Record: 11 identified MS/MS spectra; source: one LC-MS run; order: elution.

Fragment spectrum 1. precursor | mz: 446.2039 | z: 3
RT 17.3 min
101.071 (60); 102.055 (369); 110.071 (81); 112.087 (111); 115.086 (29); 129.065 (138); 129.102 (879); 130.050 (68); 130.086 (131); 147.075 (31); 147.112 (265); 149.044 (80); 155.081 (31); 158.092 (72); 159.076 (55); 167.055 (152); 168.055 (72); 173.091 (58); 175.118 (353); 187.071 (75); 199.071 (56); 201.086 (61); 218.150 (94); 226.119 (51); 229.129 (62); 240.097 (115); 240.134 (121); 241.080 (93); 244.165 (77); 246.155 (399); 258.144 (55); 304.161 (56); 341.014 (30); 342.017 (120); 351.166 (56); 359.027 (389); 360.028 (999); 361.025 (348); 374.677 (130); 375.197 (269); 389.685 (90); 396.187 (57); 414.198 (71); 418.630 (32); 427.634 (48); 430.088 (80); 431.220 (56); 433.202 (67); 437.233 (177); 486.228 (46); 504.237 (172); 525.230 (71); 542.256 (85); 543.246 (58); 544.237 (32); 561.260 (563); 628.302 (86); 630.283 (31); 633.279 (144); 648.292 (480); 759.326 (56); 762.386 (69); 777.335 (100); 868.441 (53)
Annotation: 175.118: y1 +R, 246.155: y2 +A, 375.197: y3 +E, 504.237: y4 +E, 561.260: y5 +G, 648.292: y6 +S, 777.335: y7 +E, 258.144: b2 +EK, 173.091: b3(2+) +S, 158.092: y1-NH3, 229.129: y2-NH3, 486.228: y4-H2O, 544.237: y5-NH3, 630.283: y6-H2O, 240.134: b2-H2O, 414.198: b4-H2O, 542.256: b5-H2O, 102.055: a1, 431.220: internal KSSQ, 101.071: imm. Q, 112.087: imm. R-NH3
Call: EKSSQESGEEAR [99%]
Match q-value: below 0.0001
Precursor neutral mass: 1335.590 Da
Residues the ladder does not order: E1-K2, S4-Q5

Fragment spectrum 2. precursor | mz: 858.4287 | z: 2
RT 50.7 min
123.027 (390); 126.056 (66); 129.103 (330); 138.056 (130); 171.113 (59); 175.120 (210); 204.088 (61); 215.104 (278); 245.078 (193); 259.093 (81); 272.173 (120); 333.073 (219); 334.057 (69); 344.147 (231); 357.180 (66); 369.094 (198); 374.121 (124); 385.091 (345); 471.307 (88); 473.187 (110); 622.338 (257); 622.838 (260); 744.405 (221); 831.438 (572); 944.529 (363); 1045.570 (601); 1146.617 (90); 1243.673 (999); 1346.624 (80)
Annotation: 175.120: y1 +R, 272.173: y2 +P, 471.307: y4 +AK, 744.405: y7 +SGE, 831.438: y8 +S, 944.529: y9 +L, 1045.570: y10 +T, 1146.617: y11 +T, 1243.673: y12 +P, 622.338: y12(2+), 215.104: b2 +VD, 344.147: b3 +E, 473.187: b4 +E, 245.078: internal DE, 259.093: internal EE, 374.121: internal DEE, 622.838: y12(2+)+i
Call: VDEEPTTLSSGEAKPR [99%]
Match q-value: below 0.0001
Precursor neutral mass: 1714.843 Da
Residues the ladder does not order: V1-D2, S10-E12, A13-K14

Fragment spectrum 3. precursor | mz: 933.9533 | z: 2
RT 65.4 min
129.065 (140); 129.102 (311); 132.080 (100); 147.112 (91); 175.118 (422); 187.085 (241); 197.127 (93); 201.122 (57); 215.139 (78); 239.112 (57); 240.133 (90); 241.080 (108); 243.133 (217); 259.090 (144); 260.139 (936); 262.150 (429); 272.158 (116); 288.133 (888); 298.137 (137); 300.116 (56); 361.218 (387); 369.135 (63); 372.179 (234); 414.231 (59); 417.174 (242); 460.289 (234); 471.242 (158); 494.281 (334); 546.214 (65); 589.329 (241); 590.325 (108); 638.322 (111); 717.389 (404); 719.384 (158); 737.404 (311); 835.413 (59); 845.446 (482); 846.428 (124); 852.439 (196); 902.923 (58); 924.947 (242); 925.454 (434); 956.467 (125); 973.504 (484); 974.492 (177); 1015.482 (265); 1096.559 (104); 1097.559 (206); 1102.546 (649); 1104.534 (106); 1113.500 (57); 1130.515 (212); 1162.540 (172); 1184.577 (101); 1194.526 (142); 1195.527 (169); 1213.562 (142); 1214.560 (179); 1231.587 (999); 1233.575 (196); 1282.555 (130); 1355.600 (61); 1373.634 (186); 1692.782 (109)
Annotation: 175.118: y1 +R, 494.281: y3 +YR, 852.439: y6 +DKD, 215.139: b2 +IT, 638.322: b6, 737.404: b7 +V, 1015.482: b9 +YD, 1130.515: b10 +D, 1373.634: b12 +KD, 1692.782: b14 +YR, 835.413: y6-NH3, 197.127: b2-H2O, 719.384: b7-H2O, 1113.500: b10-NH3, 1355.600: b12-H2O, 924.947: p-H2O(2+), 925.454: p-NH3(2+)
Call: ITHTGQVYDDKDYRR [90%]
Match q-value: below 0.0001
Precursor neutral mass: 1865.892 Da
Residues the ladder does not order: I1-T2, H3-Q6, Y8-D9, K11-D12, Y13-R14

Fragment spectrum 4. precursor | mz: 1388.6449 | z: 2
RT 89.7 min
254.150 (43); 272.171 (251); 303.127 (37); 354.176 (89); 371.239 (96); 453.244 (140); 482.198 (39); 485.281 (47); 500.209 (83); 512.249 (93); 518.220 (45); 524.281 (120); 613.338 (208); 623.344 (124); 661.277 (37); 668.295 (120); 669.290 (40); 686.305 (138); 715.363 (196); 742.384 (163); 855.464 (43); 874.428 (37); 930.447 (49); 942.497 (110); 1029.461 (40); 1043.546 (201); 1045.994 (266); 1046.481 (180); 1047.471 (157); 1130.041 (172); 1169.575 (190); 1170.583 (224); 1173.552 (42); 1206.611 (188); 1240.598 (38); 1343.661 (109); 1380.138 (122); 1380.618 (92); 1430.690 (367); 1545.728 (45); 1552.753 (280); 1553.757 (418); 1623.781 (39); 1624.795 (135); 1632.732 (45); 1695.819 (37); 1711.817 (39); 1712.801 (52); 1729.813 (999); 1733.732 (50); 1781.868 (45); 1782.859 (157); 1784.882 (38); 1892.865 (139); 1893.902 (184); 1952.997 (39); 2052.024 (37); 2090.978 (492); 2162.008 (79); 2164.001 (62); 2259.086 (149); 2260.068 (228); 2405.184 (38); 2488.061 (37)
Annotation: 272.171: y2 +PR, 371.239: y3 +V, 485.281: y4 +N, 613.338: y5 +Q, 742.384: y6 +E, 855.464: y7 +L, 942.497: y8 +S, 1043.546: y9 +T, 1206.611: y10 +Y, 1343.661: y11 +H, 1430.690: y12 +S, 1545.728: y13 +D, 1632.732: y14 +S, 1729.813: y15 +P, 1892.865: y16 +Y, 2090.978: y18 +PT, 1045.994: y18(2+), 2162.008: y19 +A, 2259.086: y20 +P, 1130.041: y20(2+), 1173.552: y21(2+) +S, 303.127: b4, 518.220: b6 +QS, 686.305: b8 +PA, 1047.471: b11 +PTY, 1733.732: b17, 1711.817: y15-H2O, 1712.801: y15-NH3, 500.209: b6-H2O, 668.295: b8-H2O, 669.290: b8-NH3, 1029.461: b11-H2O, 2488.061: b24-NH3, 1380.138: p-NH3(2+), 661.277: internal PTYPSD
Call: GSASQSPAPTYPSDSHYTSLEQNVPR [99%]
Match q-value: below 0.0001
Precursor neutral mass: 2775.275 Da
Residues the ladder does not order: G1-S4, P9-T10, P25-R26
Further peaks fit a co-eluting peptide: LASVPAGGAVAVSAAPGSAAPAAGSAPAAAEEK [z=2] - 715.363: y7, 930.447: y10, 1169.575: y13, 1552.753: y18, 1781.868: y21

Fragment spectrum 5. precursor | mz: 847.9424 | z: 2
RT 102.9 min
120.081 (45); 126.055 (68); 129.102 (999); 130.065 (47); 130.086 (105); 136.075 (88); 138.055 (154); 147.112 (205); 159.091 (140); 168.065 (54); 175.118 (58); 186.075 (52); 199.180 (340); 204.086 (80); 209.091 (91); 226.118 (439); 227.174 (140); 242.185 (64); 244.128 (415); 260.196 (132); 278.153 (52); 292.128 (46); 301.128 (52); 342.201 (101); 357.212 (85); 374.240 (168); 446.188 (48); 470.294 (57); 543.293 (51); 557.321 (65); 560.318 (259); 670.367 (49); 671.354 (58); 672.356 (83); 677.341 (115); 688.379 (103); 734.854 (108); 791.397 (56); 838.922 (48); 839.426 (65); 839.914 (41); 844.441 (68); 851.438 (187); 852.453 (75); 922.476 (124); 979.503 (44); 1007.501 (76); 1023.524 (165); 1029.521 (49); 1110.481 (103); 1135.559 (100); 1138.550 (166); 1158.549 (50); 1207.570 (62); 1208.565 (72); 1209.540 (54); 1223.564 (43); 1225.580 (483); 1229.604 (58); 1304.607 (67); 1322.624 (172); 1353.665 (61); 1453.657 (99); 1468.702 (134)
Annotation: 147.112: y1 +K, 260.196: y2 +L, 374.240: y3 +N, 560.318: y4 +W, 688.379: y5 +Q, 851.438: y6 +Y, 922.476: y7 +A, 1023.524: y8 +T, 1138.550: y9 +D, 1225.580: y10 +S, 1353.665: y11 +K, 677.341: y11(2+), 1468.702: y12 +D, 734.854: y12(2+), 791.397: y13(2+) +L, 227.174: b2 +LL, 342.201: b3 +D, 470.294: b4 +K, 672.356: b6 +SD, 844.441: b8 +TA, 1007.501: b9 +Y, 1135.559: b10 +Q, 129.102: y1-H2O, 130.086: y1-NH3, 242.185: y2-H2O, 357.212: y3-NH3, 543.293: y4-NH3, 671.354: y5-NH3, 1207.570: y10-H2O, 1208.565: y10-NH3, 1304.607: b11-NH3, 199.180: a2, 979.503: a9, 839.426: p-NH3(2+), 244.128: internal DK, 292.128: internal YQ, 301.128: internal WN, 446.188: internal DKSD, 136.075: imm. Y, 159.091: imm. W
Call: LLDKSDTAYQWNLK [99%]
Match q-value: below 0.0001
Precursor neutral mass: 1693.870 Da
Residues the ladder does not order: none

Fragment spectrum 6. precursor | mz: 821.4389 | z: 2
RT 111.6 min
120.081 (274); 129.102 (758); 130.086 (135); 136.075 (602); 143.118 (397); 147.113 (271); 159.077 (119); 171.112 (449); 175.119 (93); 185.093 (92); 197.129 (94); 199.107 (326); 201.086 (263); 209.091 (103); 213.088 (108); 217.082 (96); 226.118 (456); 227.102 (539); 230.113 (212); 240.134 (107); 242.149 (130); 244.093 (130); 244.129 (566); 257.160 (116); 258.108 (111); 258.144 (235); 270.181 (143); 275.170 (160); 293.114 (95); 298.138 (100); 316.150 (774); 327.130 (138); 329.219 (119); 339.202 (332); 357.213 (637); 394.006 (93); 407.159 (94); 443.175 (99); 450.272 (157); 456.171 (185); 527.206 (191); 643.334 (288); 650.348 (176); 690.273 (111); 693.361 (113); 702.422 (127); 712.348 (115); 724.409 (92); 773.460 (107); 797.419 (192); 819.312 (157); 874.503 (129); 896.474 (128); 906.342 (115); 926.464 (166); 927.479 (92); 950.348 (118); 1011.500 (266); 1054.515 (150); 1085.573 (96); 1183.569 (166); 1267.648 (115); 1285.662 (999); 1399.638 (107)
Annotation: 147.113: y1 +K, 275.170: y2 +Q, 1285.662: y11, 643.334: y11(2+), 244.129: b2 +DK, 357.213: b3 +I, 712.348: b6 +PEE, 129.102: y1-H2O, 130.086: y1-NH3, 257.160: y2-H2O, 258.144: y2-NH3, 1267.648: y11-H2O, 226.118: b2-H2O, 227.102: b2-NH3, 339.202: b3-H2O, 329.219: a3
Call: DKIPEEIDKALDQK [90%]
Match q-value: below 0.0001
Precursor neutral mass: 1640.863 Da
Residues the ladder does not order: D1-K2, P4-E6, I7-D12
Further peaks fit a co-eluting peptide: VAASEEQEFAEGFVK [z=2] - 171.112: b2, 242.149: b3, 450.272: y4, 650.348: y6, 797.419: y7, 926.464: y8, 1054.515: y9, 1399.638: y12

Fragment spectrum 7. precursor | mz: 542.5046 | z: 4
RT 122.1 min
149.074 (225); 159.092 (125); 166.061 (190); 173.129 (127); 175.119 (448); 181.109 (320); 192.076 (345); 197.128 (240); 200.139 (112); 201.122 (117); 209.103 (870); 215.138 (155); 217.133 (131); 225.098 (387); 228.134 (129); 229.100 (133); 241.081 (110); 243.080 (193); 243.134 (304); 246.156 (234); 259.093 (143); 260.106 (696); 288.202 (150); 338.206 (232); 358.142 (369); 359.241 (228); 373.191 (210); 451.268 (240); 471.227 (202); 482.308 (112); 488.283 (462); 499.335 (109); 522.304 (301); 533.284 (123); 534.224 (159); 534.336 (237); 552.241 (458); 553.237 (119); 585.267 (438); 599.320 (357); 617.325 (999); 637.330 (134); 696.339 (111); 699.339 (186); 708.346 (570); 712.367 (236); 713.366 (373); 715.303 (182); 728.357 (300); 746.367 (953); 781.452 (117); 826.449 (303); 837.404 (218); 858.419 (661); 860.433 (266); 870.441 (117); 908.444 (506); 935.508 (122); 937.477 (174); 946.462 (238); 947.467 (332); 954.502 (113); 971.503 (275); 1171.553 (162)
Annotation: 175.119: y1 +R, 288.202: y2 +I, 451.268: y3 +Y, 522.304: y4 +A, 637.330: y5 +D, 837.404: y7 +EA, 908.444: y8 +A, 225.098: b2 +HS, 552.241: b5 +PTE, 715.303: b6 +Y, 534.224: b5-H2O
Call: HSPTEYEESAKAEADAYIR [99%]
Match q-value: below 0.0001
Precursor neutral mass: 2165.989 Da
Residues the ladder does not order: H1-S2, P3-E5, E7-K11, E13-A14

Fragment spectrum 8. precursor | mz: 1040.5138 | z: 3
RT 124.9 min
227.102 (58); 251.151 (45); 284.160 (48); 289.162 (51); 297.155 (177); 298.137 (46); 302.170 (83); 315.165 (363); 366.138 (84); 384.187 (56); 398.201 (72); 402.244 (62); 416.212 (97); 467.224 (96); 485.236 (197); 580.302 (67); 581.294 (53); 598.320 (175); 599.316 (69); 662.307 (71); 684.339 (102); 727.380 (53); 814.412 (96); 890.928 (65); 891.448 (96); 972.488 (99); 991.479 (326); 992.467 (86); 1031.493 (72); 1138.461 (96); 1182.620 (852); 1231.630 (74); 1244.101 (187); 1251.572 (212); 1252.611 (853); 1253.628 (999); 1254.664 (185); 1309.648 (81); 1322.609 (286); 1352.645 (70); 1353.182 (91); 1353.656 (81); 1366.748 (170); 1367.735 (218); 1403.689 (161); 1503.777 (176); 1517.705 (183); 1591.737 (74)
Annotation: 289.162: y2 +NR, 402.244: y3 +I, 727.380: y6 +TSH, 814.412: y7 +S, 972.488: y9 +SA, 1182.620: y11 +PL, 1366.748: y13 +LA, 1503.777: y14 +H, 1252.611: y23(2+), 1352.645: y25(2+) +SL, 315.165: b3 +NSL, 416.212: b4 +T, 1244.101: y23-NH3(2+), 297.155: b3-H2O, 298.137: b3-NH3, 398.201: b4-H2O, 485.236: b5-H2O, 598.320: b6-H2O, 251.151: internal HL, 284.160: internal SLT-H2O, 302.170: internal SLT
Call: NSLTSLPTYSSSYSQHLAPLSASTSHINR [90%]
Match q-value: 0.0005
Precursor neutral mass: 3118.520 Da
Residues the ladder does not order: N1-L3, S5-L6, P7-Q15, L17-A18, P19-L20, S21-A22, T24-H26, N28-R29

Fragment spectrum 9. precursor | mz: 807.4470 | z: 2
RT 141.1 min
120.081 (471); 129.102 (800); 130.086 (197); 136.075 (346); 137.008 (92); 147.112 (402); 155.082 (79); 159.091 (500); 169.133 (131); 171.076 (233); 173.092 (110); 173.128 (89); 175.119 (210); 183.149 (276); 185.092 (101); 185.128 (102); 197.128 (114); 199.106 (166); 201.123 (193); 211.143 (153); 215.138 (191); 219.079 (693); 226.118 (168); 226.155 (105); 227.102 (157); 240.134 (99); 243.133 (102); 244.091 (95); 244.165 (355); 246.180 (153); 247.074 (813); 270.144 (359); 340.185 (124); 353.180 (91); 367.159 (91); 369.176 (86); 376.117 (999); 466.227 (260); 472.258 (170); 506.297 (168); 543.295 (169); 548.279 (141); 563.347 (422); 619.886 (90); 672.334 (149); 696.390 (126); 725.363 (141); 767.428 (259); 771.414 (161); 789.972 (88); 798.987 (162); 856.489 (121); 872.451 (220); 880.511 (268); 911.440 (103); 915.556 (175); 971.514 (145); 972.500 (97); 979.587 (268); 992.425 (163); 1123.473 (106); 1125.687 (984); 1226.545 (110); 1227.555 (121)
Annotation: 147.112: y1 +K, 246.180: y2 +V, 915.556: y8, 1125.687: y10 +PI, 563.347: y10(2+), 619.886: y11(2+) +L, 247.074: b2 +DM, 376.117: b3 +E, 129.102: y1-H2O, 130.086: y1-NH3, 219.079: a2, 340.185: internal ELP, 696.390: internal PIEKEV
Call: DMELPIEKEVALVK [90%]
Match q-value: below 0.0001
Precursor neutral mass: 1612.879 Da
Residues the ladder does not order: D1-M2, P5-I6, E7-L12

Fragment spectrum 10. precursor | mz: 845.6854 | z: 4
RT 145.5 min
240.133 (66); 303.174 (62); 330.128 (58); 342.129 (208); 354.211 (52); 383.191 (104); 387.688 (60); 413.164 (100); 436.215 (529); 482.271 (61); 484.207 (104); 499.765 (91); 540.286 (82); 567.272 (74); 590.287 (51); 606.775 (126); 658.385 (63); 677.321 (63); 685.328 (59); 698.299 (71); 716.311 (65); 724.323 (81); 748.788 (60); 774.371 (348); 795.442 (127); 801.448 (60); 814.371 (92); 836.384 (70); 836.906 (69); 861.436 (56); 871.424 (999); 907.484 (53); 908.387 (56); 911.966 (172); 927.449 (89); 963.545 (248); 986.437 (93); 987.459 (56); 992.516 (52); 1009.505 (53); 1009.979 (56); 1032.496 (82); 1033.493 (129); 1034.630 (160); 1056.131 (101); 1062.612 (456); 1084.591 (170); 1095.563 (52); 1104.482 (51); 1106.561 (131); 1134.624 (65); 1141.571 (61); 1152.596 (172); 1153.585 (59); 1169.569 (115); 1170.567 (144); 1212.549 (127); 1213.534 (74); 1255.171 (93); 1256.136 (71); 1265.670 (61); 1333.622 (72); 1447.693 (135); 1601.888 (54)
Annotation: 303.174: y3 +GAR, 590.287: y6 +TGE, 677.321: y7 +S, 774.371: y8 +P, 387.688: y8(2+), 871.424: y9 +P, 436.215: y9(2+), 986.437: y10 +D, 1212.549: y12 +PE, 606.775: y12(2+), 795.442: b7, 963.545: b9 +PA, 482.271: b9(2+), 1062.612: b10 +V, 1601.888: b14, 801.448: b14(2+), 1084.591: b20(2+), 342.129: internal DPE, 354.211: internal PQK, 383.191: internal PLGD, 567.272: internal PSPLGD
Call: MPRPLLSPAVPQKWPSPLGDPEDPPSTGEGAR [90%]
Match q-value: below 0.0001
Organism: Macaca mulatta
Precursor neutral mass: 3378.712 Da
Residues the ladder does not order: M1-S7, P8-A9, P11-W14, P15-D20, P21-E22, T27-E29, G30-R32

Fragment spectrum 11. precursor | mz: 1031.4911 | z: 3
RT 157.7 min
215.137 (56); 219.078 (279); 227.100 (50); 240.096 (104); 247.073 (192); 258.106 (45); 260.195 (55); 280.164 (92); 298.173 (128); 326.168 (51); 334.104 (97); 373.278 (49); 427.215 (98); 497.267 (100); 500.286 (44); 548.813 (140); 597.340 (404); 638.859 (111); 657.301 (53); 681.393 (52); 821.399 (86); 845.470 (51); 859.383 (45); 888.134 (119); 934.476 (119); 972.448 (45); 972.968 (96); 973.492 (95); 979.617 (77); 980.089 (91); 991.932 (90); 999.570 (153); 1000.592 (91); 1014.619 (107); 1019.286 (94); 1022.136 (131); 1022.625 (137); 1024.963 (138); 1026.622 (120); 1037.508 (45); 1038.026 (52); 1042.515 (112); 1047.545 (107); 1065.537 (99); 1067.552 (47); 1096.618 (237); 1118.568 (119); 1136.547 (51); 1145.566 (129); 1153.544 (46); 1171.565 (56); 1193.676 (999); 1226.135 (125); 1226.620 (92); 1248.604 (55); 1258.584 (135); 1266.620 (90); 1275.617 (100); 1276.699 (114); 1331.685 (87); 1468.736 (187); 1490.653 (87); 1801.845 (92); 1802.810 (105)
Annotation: 260.195: y2 +IK, 373.278: y3 +L, 999.570: y9, 500.286: y9(2+), 1096.618: y10 +P, 548.813: y10(2+), 1193.676: y11 +P, 597.340: y11(2+), 247.073: b2 +DM, 334.104: b3 +S, 1276.699: y12-H3PO4, 638.859: y12-H3PO4(2+), 845.470: y16-H3PO4(2+), 1226.135: y23-H3PO4(2+), 219.078: a2, 227.100: internal PE, 280.164: internal SPL-H2O, 298.173: internal SPL, 427.215: internal PLSE, 657.301: internal PLSETE
Call: DMSPLSETEMALGKDLT(+79.97)PPPETEVALIK [85%]
Precursor neutral mass: 3091.451 Da
Residues the ladder does not order: D1-M2, P4-T17, P20-A25, I27-K28

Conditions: The study's record names Macaca mulatta and Rattus norvegicus. The study develops an antibody-free, single-shot LC-MS/MS method to profile phosphorylation across the whole heat-stable tau protein, first in young versus aged rat frontal cortex and then in rhesus macaque prefrontal cortex. Macaques of different ages, young (<18 years) and aged (>18 years), including an aged animal with known low tau phosphorylation, were analysed. Each sample was run as total lysate and after TiO2 phosphopeptide enrichment, using either DTT or TCEP reduction. Sample conditions: material: dorsolateral prefrontal cortex; time: 25.3 years of age; age group: aged; extract: heat-stable fraction, total lysate (unenriched). The peptides come from proteins digested with trypsin. MS used: Q Exactive.